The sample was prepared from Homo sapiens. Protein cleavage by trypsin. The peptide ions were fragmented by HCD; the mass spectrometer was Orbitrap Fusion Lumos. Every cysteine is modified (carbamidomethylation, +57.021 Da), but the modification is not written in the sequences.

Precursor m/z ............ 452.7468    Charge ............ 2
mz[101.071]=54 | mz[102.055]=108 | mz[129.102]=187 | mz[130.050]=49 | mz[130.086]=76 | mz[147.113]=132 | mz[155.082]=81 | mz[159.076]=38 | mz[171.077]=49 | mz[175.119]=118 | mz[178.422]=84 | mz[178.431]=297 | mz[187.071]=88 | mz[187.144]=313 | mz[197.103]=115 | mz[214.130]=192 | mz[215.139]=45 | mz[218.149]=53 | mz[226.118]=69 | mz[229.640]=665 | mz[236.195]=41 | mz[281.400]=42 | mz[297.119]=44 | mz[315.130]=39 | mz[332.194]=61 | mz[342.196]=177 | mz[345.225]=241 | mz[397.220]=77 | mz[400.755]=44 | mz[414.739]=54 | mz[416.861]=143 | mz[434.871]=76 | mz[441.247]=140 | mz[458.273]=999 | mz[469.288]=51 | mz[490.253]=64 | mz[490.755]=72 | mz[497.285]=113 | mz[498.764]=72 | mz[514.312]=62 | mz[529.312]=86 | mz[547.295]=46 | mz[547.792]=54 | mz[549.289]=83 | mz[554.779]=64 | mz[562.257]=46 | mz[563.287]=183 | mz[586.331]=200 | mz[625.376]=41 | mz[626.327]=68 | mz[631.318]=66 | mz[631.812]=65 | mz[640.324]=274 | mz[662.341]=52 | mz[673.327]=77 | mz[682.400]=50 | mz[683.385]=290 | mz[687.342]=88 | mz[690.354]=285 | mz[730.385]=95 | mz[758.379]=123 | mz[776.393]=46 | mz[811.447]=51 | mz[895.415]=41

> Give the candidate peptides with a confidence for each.
1. TISRDNAK (prob. 95%)

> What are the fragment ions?
  129.102 y1-H2O
  130.086 y1-NH3
  147.113 y1
  187.144 a2
  215.139 b2
  218.149 y2
  229.640 b4^2
  332.194 y3
  441.247 b4-NH3
  458.273 b4
  673.327 y6-NH3
  687.342 b6
  690.354 y6
  730.385 a7
  758.379 b7

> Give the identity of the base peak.
m/z 458.273 is due to b4, that is, the first 4 residues (TISR), charge 1+.

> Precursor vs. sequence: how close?
theoretical_mz=452.7460; error=+1.8 ppm.

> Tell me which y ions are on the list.
y1, y2, y3 and y6.

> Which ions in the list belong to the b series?
b2, b4, b6 and b7.